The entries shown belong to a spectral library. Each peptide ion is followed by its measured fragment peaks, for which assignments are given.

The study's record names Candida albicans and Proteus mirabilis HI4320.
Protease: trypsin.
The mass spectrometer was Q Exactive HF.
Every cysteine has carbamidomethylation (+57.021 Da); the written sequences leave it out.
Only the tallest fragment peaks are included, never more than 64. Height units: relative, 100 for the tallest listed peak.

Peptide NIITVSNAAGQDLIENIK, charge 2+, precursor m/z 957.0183
120.081 5
129.102 9 y1-H2O
130.086 7 y1-NH3
141.102 8
147.113 10 y1
155.118 14
156.077 7
171.112 6
173.129 6
175.118 8
183.112 12
197.128 11 internal IT-H2O
199.180 5
200.120 7
200.139 100 a2
202.082 3 internal SN
214.118 4
214.152 4
215.139 8 internal IT
216.759 8
228.134 66 b2
235.118 7
244.092 7 internal QD
253.128 6
260.196 6 y2
273.119 6 internal SNA
282.181 7
296.196 9
301.114 7 internal GQD
311.172 5
329.180 4
341.219 17 b3
344.164 4
357.174 7 internal QDL
374.242 8 y3
407.229 5
410.240 6
424.256 19 b4-H2O
425.254 7
442.262 5 b4
485.276 5 y4-H2O
503.280 15 y4
523.325 7 b5-H2O
616.366 6 y5
633.328 5
729.444 6 y6
756.213 4
883.454 5
1029.565 11 y9
1100.588 10 y10
1144.544 4
1157.584 8
1158.592 11
1372.674 5
1373.708 5
1573.847 5
Certainty: 0.99

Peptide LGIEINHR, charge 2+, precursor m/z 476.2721
120.073 3
120.081 32
129.103 18
129.113 4 imm(R)
130.086 8
130.097 3
136.063 4
136.076 46
141.102 4
143.118 11 a2
147.113 9
152.057 5
155.118 3
158.056 4
158.092 23 y1-NH3
159.113 3
169.133 4
171.112 7 b2
173.129 3
175.119 100 y1
184.046 3
185.165 5
187.108 4
203.065 3
203.119 4
207.091 3
207.113 22
212.101 4
215.139 4
217.014 3
235.107 5
249.097 3
249.159 4
251.149 3
255.107 5
257.138 4
272.135 5
273.119 17
284.126 4
284.194 3 b3
290.147 4
312.178 4 y2
342.141 4
360.151 20
377.177 4
426.220 5 y3
441.207 4
442.202 3
446.240 4
458.010 3
458.236 13
459.218 10
489.279 14
490.275 5
539.302 8 y4
582.409 3
604.304 13
640.351 3
668.345 14 y5
692.318 3
717.389 12
726.335 4
739.422 4
838.445 7 y7
Certainty: 0.99

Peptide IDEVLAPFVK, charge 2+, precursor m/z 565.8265
120.081 86 imm(F)
129.102 45 y1-H2O
136.076 32
141.102 20
147.113 24 y1
171.113 51
183.112 31
183.150 83
199.109 40
201.123 69 a2
211.145 46
216.940 48
217.134 30
229.119 79 b2
245.077 30
245.129 54
298.967 26
312.193 37
313.192 23
331.198 44
344.194 24 internal PFV
388.216 64
471.706 23
490.302 100 y4
535.287 43
561.342 44 y5
574.797 26
637.139 23
667.690 26
674.413 35 y6
719.410 47
818.483 40
831.833 22
Certainty: 0.99